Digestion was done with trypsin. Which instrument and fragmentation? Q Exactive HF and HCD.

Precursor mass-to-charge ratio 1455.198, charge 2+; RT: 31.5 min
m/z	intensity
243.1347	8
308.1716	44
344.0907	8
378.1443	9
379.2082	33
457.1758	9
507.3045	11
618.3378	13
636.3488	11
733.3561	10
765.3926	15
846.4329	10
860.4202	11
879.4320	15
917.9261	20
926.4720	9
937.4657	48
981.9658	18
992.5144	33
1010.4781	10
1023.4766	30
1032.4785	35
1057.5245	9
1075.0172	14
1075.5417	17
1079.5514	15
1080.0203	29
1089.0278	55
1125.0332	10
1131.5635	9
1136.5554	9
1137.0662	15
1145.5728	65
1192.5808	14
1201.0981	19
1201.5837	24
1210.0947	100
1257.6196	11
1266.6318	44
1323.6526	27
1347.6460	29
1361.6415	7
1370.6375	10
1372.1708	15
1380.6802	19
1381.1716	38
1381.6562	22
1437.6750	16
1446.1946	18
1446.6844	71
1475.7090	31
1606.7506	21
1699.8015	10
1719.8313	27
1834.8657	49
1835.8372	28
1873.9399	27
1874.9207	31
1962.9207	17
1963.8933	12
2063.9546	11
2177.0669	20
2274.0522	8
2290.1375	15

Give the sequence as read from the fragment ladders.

Precursor at m/z 1455.198 and 2+, hence neutral mass 2908.381 Da.

The y series is read from the C-terminus and starts from water plus a proton (19.018):
y? 378.1443: +359.1265 = unidentified residues
y? 733.3561: +355.2118 = unidentified residues
y? 846.4329: +113.0768 = L/I
y? 1075.5417: +229.1088 = a gap, perhaps Q + T
y? 1699.8015: +624.2598 = unidentified residues
y? 2274.0522: +574.2507 = unidentified residues
End of the y ladder to MH+: 635.34 = unidentified residues

Start at 1.007 (a proton) and follow the b series from the N-terminus:
b? 308.1716: +307.1643 = unidentified residues
b? 379.2082: +71.0366 = A
b? 507.3045: +128.0963 = K
b? 636.3488: +129.0443 = E
b? 765.3926: +129.0438 = E
b? 879.4320: +114.0394 = N
b? 992.5144: +113.0824 = L/I
b? 1079.5514: +87.0370 = S
b? 1347.6460: +268.0946 = a gap, perhaps H + M
b? 1475.7090: +128.0630 = Q
b? 1606.7506: +131.0416 = M
b? 1719.8313: +113.0807 = L/I
b? 1834.8657: +115.0344 = D
b? 1962.9207: +128.0550 = Q
b? 2063.9546: +101.0339 = T
b? 2290.1375: +226.1829 = maybe L/I + L/I

Given the precursor mass, the b ion at 1079.5514 and the y ion at 1699.8015 break bonds that are 131.04 apart: M
Given the precursor mass, the b ion at 1347.6460 and the y ion at 1699.8015 break bonds that are 137.05 apart: H
Given the precursor mass, the b ion at 2290.1375 and the y ion at 733.3561 break bonds that are 113.10 apart: L/I
Given the precursor mass, the b ion at 2290.1375 and the y ion at 378.1443 break bonds that are 242.11 apart: a gap, perhaps E + L/I, or N + Q

So far the sequence reads [gap 307.1643]AKEENLSMHQMLDQTLL[gap 242.11][gap 359.1265], with masses in place of the unread parts. Any L could be I.

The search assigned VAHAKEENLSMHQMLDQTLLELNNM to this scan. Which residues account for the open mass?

Gap 307.1643 -> VAH (307.164)
Gap 242.11 -> EL (242.127)
Gap 359.1265 -> NNM (359.126)
Its calculated mass is 2908.388 Da, and the precursor gives 2908.381.

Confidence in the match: 99%
Peaks accounted for: int. LE 243.13, b3 308.17, y3 378.14, b4 379.21, b5 507.30, b6-H2O 618.34, b6 636.35, y6 733.36, b7 765.39, y7 846.43, b15(2+) 860.42, b8 879.43, b16(2+) 917.93, b17(2+) 981.97, b9 992.51, b18-H2O(2+) 1023.48, b18(2+) 1032.48, y9-H2O 1057.52, y9 1075.54, b10 1079.55, b19-H2O(2+) 1080.02, b19(2+) 1089.03, b20-H2O(2+) 1136.56, b20-NH3(2+) 1137.07, b20(2+) 1145.57, b11-H2O 1192.58, b21-H2O(2+) 1201.10, b21-NH3(2+) 1201.58, b21(2+) 1210.09, b22-H2O(2+) 1257.62, b22(2+) 1266.63, b23(2+) 1323.65, b12 1347.65, y23-NH3(2+) 1361.64, b24-NH3(2+) 1372.17, b24(2+) 1380.68, b24(2+)+i 1381.17, p-H2O(2+) 1446.19, p-NH3(2+) 1446.68, b13 1475.71, b14 1606.75, y14 1699.80, b15 1719.83, b16 1834.87, b17 1962.92, b18 2063.95, b19 2177.07, y19 2274.05, b20 2290.14